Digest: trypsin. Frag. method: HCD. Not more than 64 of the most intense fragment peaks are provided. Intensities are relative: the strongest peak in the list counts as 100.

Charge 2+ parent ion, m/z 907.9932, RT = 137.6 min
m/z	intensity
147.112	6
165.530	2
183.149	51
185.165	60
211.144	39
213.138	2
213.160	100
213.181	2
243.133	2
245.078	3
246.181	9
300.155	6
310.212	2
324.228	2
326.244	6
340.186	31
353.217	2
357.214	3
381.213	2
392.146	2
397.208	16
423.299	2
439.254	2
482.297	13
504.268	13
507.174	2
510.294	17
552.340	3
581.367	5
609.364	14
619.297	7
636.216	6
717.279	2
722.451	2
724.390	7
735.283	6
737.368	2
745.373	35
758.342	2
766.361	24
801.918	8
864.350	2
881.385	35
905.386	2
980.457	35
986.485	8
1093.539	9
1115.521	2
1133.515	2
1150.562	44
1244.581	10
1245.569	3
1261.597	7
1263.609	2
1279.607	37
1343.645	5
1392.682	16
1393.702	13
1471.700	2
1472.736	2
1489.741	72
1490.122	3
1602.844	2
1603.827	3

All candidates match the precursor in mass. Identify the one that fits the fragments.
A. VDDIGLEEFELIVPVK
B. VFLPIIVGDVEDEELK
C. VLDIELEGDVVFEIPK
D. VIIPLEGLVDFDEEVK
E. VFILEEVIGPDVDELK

D fits best. The counts of b and y ions that match are 3 for A, 1 for B, 4 for C, 19 for D and 2 for E.

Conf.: 99%
Matched peaks: 147.112 -> y1+ | 183.149 -> int IP-CO | 185.165 -> a2+ | 211.144 -> int IP | 213.160 -> b2+ | 243.133 -> int LE | 245.078 -> int DE | 246.181 -> y2+ | 300.155 -> int LEG | 324.228 -> int IIP | 326.244 -> b3+ | 340.186 -> int PLE | 357.214 -> y3-H2O+ | 392.146 -> int FDE | 397.208 -> int PLEG | 423.299 -> b4+ | 504.268 -> y4+ | 507.174 -> int DFDE | 510.294 -> int PLEGL | 609.364 -> int PLEGLV | 619.297 -> y5+ | 722.451 -> b7+ | 745.373 -> y13++ | 766.361 -> y6+ | 801.918 -> y14++ | 864.350 -> y7-NH3+ | 881.385 -> y7+ | 980.457 -> y8+ | 1093.539 -> y9+ | 1150.562 -> y10+ | 1261.597 -> y11-H2O+ | 1279.607 -> y11+ | 1392.682 -> y12+ | 1489.741 -> y13+ | 1602.844 -> y14+